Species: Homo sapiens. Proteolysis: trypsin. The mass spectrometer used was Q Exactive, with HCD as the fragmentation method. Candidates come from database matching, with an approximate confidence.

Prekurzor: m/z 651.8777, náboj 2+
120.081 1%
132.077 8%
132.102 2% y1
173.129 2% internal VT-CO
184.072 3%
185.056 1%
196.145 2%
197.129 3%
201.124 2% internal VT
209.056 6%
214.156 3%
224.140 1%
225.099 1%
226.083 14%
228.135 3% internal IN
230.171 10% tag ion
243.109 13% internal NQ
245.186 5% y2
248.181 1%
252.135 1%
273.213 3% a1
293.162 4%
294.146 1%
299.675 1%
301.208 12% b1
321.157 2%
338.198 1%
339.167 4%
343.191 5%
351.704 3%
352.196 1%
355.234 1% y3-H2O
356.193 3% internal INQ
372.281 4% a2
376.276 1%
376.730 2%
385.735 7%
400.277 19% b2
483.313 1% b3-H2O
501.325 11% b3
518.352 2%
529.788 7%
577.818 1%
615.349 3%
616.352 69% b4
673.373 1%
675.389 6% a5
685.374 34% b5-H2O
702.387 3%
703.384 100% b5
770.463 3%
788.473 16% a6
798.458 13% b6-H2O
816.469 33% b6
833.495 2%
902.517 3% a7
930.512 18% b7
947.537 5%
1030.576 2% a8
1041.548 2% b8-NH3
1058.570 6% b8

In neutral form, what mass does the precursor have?
Subtract 1.00728 from the m/z and multiply the result by 2: 1301.741 Da.

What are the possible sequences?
{"[TMT6plex]-AVTDSINQLI": "very high"}

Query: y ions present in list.
y1 and y2.

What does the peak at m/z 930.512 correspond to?
m/z 930.512 corresponds to b7, i.e. the first 7 residues (AVTDSIN), charge 1+.

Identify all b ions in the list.
b1, b2, b3, b4, b5, b6, b7 and b8.